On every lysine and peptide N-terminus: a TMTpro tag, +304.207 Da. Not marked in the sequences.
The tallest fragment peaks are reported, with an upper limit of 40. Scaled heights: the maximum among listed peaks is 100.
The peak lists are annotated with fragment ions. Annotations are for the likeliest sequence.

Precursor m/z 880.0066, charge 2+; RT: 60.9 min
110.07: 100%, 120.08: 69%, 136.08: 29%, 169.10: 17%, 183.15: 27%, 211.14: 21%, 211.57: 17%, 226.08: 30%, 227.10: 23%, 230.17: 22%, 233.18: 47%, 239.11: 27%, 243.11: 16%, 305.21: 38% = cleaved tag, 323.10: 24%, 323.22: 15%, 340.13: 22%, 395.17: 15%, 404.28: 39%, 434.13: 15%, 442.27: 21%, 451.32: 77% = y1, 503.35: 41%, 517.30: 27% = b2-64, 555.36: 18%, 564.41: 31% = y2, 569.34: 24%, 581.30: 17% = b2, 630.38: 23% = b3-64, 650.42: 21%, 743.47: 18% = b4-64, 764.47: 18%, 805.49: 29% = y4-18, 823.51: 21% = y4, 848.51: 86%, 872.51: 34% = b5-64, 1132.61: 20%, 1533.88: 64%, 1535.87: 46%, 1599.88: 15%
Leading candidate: M(ox)EILEMQLK, 90%
PTMs: oxidation on M1 | Molecular formula: C65[13C]14H137N13[15N]4O22S2 | Precursor mass error: +4.0 ppm | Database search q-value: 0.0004 | Taxon: Mus musculus | Measured neutral mass: 1757.999 Da | Order taken from the database: M1-E2, I3-E5, M6-Q7

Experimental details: The specimen is from Mus musculus. Sample details: material: whole brain. Peptides were produced with trypsin as the protease. Instrument used: Q Exactive HF-X. Fragmentation used: HCD.